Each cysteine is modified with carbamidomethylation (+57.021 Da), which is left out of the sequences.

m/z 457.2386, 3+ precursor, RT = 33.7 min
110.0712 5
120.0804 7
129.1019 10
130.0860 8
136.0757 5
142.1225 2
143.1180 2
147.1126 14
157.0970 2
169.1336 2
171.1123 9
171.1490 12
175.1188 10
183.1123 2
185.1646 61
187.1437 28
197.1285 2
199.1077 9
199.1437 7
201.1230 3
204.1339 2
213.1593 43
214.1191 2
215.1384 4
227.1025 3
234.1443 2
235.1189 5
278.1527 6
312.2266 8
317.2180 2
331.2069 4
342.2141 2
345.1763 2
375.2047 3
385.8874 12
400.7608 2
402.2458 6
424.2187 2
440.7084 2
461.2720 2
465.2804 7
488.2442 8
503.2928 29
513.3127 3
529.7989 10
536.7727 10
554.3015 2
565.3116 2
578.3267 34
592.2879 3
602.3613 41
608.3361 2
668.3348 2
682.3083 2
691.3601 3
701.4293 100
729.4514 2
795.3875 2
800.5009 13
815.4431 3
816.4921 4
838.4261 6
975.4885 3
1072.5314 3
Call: VPTPHFHYIMK (90%)
Error: -5.3 ppm
Backbone bonds with an ion: 9 of 10
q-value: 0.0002
Peaks accounted for: 147.11 -> y1, 278.15 -> y2, 554.30 -> y4, 691.36 -> y5, 838.43 -> y6, 975.49 -> y7, 488.24 -> y7++, 1072.53 -> y8, 536.77 -> y8++, 424.22 -> y10+++, 197.13 -> b2, 129.10 -> y1-H2O, 130.09 -> y1-NH3, 169.13 -> a2, 110.07 -> imm(H), 120.08 -> imm(F), 136.08 -> imm(Y)

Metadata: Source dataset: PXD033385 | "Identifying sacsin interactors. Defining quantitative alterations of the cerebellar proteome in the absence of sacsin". Species listed for the study: Homo sapiens and Mus musculus. Recorded for this sample: strain: C57BL/6; material: cerebellum; genotype: wild type; extract: whole tissue lysate (8 M urea); method: Orbitrap Exploris 480. Digestion protease: trypsin. The fragments were produced by HCD.